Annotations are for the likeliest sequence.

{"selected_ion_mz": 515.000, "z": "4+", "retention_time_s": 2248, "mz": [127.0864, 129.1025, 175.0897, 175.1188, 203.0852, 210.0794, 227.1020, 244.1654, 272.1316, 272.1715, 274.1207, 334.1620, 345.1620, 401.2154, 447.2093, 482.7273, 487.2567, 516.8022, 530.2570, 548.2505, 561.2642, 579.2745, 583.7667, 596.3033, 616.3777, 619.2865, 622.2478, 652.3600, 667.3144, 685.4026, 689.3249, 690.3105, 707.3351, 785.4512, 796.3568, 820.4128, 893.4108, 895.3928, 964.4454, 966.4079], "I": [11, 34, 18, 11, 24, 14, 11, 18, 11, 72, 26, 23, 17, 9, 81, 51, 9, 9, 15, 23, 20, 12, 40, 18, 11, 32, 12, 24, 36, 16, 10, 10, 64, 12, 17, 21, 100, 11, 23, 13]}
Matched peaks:
- int. AM-CO, 175.0897
- y(1), 175.1188
- int. AM, 203.0852
- int. PE, 227.1020
- y(2), 272.1715
- int. AAM, 274.1207
- y(5) 2+, 334.1620
- b(6)-H2O 2+, 345.1620
- y(3), 401.2154
- y(7) 2+, 447.2093
- y(8) 2+, 482.7273
- y(4), 530.2570
- y(9) 2+, 548.2505
- b(5)-H2O, 561.2642
- b(5), 579.2745
- y(10) 2+, 583.7667
- y(11) 2+, 619.2865
- int. PEHEE, 622.2478
- y(5), 667.3144
- b(6)-H2O, 689.3249
- b(6)-NH3, 690.3105
- b(6), 707.3351
- y(6), 796.3568
- b(7), 820.4128
- y(7), 893.4108
- y(8), 964.4454
Match: KFN(deam)STQIAAMAPEHEEPR (prob. 95%)
PTMs: deamidation on N3
Calculated monoisotopic mass: 2055.9684 Da
Explained intensity: 79%
Cleavages seen: 13 of 17
Source protein: Glucoside xylosyltransferase 1 (GXYLT1, Q4G148)
Location: 235-252
Taxon: Homo sapiens

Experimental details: Derived from Homo sapiens. Proteins were proteolysed with trypsin. Acquired with HCD fragmentation.